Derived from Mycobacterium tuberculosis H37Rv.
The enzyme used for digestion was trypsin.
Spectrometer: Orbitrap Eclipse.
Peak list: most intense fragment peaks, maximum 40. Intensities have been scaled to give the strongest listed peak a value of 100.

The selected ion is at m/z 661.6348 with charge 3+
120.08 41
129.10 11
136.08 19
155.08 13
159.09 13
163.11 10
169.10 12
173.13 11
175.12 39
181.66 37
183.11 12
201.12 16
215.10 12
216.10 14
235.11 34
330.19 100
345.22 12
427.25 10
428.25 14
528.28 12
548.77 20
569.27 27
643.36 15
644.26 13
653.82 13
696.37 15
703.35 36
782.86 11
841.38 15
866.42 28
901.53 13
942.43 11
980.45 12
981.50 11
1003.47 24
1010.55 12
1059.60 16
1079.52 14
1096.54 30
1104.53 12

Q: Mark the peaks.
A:
ion	m/z
immonium F	120.08
immonium Y	136.08
immonium W	159.09
y1	175.12
b2	215.10
y11 2+	653.82
y6	703.35
y13 2+	782.86
y7	866.42
y16 2+	942.43
y8	1003.47
y9	1104.53

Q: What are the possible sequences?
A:
  VDGFEETTTHYSPSAWR, confident, 99%

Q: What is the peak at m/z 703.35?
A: m/z 703.35 is due to y6, that is, the last 6 residues (SPSAWR), charge 1+.